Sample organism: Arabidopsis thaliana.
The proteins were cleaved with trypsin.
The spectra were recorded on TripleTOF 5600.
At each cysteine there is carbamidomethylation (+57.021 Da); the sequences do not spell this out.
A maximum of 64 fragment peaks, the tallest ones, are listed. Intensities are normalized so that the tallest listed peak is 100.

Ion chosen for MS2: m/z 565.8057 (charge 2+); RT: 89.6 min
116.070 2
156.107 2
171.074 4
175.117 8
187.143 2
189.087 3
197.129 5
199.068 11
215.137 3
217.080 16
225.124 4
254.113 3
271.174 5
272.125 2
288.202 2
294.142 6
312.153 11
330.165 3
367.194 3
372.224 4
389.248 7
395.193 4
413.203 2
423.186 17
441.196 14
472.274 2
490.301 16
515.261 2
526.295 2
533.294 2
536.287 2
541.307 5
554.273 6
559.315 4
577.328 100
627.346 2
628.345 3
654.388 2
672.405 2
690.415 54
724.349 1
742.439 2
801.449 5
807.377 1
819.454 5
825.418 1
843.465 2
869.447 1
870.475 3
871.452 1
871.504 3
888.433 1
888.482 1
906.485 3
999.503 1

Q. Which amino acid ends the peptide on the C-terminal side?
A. Arginine (R)

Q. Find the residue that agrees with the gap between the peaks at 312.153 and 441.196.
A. Gap of 129.043 observed, consistent with residue mass 129.043 for glutamate (E).

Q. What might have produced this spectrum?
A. [Gln->pyro-Glu]-QLSEISTTLR - 99%

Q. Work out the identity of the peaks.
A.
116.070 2 ?
156.107 2 ?
171.074 4 internal-ST-H2O
175.117 8 y1
187.143 2 internal-TL-CO
189.087 3 internal-ST
197.129 5 a2
199.068 11 ?
215.137 3 internal-TL
217.080 16 internal-SE
225.124 4 b2
254.113 3 ?
271.174 5 y2-NH3
272.125 2 ?
288.202 2 y2
294.142 6 b3-H2O
312.153 11 b3
330.165 3 internal-LSE
367.194 3 ?
372.224 4 y3-NH3
389.248 7 y3
395.193 4 ?
413.203 2 a4
423.186 17 b4-H2O
441.196 14 b4
472.274 2 ?
490.301 16 y4
515.261 2 ?
526.295 2 ?
533.294 2 ?
536.287 2 ?
541.307 5 ?
554.273 6 b5
559.315 4 y5-H2O
577.328 100 y5
627.346 2 ?
628.345 3 ?
654.388 2 ?
672.405 2 y6-H2O
690.415 54 y6
724.349 1 b7-H2O
742.439 2 ?
801.449 5 y7-H2O
807.377 1 ?
819.454 5 y7
825.418 1 ?
843.465 2 ?
869.447 1 ?
870.475 3 ?
871.452 1 ?
871.504 3 ?
888.433 1 ?
888.482 1 y8-H2O
906.485 3 y8
999.503 1 ?

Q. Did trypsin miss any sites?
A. None.

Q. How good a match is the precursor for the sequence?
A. Calculated m/z 565.8062 implies an error of -0.9 ppm.